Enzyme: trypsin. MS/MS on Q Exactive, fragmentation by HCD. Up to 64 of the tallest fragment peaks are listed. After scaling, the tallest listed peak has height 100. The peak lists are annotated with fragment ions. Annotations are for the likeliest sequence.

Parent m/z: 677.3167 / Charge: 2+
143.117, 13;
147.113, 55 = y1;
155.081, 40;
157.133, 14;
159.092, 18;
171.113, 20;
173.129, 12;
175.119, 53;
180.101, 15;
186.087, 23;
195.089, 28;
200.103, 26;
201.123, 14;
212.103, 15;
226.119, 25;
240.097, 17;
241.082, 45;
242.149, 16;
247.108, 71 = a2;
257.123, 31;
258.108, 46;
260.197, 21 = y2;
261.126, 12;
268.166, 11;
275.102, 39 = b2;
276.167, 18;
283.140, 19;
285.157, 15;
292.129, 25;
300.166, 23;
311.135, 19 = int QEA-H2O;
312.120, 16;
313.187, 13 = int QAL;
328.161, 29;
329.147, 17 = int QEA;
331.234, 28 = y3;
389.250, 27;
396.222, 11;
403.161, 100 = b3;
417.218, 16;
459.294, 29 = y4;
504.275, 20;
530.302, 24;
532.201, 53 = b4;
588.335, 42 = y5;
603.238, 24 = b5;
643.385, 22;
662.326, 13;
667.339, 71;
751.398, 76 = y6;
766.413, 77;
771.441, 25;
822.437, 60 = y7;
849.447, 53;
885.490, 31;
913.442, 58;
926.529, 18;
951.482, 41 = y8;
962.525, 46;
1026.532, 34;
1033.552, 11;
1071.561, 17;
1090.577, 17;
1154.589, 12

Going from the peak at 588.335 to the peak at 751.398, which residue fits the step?
That is a gap of 163.063, so it matches tyrosine (Y) (residue mass 163.063).

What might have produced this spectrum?
1. [Gln->pyro-Glu]-QYQEAYEQALK - 0.90
Probable co-eluting peptide: GAAGALM[Oxidation]VYDITR/2 at m/z 677.35, with 175.12: y1 | 200.10: b3 | 257.12: b4 | 276.17: y2 | 328.16: b5 | 389.25: y3 | 504.28: y4 | 667.34: y5 | 766.41: y6 | 913.44: y7 | 1026.53: y8 | 1154.59: y10